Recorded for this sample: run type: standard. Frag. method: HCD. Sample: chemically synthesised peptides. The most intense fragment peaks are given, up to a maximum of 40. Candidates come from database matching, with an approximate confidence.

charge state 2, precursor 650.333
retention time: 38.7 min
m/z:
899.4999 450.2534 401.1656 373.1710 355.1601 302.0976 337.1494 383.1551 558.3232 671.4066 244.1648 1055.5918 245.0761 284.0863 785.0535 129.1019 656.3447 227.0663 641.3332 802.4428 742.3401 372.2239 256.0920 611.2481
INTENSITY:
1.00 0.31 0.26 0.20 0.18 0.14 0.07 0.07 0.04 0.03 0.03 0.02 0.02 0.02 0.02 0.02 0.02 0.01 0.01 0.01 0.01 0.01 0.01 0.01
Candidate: EDGVPMLSVQPK (near certain, 99%)
Chemical formula: C56H94N14O19S
Calculated mass: 1298.6540 Da
Matched intensity: 89%
Cleavages seen: 8 of 11
Peak labels:
y_1-H2O: 129.1019
b_2-H2O: 227.0663
y_2: 244.1648
b_2: 245.0761
b_3-H2O: 284.0863
b_3: 302.0976
y_3: 372.2239
a_4: 373.1710
b_4-H2O: 383.1551
b_4: 401.1656
y_8++: 450.2534
y_5: 558.3232
b_6-H2O: 611.2481
prec-H2O++: 641.3332
int. PMLSVQ: 656.3447
y_6: 671.4066
b_7: 742.3401
y_7: 802.4428
y_8: 899.4999
y_10: 1055.5918